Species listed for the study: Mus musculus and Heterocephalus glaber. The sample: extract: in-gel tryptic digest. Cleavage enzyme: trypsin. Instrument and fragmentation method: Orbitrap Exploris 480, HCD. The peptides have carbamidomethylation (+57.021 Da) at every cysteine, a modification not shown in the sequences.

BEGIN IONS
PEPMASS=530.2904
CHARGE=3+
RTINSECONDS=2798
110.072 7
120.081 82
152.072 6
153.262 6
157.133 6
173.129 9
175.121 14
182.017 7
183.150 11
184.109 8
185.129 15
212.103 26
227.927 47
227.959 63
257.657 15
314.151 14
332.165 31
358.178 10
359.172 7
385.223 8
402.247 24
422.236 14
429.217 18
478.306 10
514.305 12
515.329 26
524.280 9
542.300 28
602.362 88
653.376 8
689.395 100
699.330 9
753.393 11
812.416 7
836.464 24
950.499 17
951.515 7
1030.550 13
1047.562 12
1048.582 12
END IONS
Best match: IAM(ox)PLPNFSSLNLR, 0.99
Chemical formula: C71H117N19O20S
Precursor mass error: +3.2 ppm
Explained intensity: 72%
Bonds covered: 11 of 13
Source protein: Vimentin (Vim, E3VX82)
Residues the ladder does not order: I1-A2, N12-L13
Labelled peaks: 175.121 [y1], 402.247 [y3], 515.329 [y4], 602.362 [y5], 689.395 [y6], 836.464 [y7], 950.499 [y8], 1047.562 [y9], 524.280 [y9++], 185.129 [b2], 332.165 [b3], 429.217 [b4], 542.300 [b5], 753.393 [b7], 385.223 [y3-NH3], 314.151 [b3-H2O], 478.306 [b5-CH4SO], 157.133 [a2], 514.305 [a5], 184.109 [internal-PN-CO], 212.103 [internal-PN], 358.178 [internal-M(ox)PL], 359.172 [internal-PNF], 120.081 [imm. F]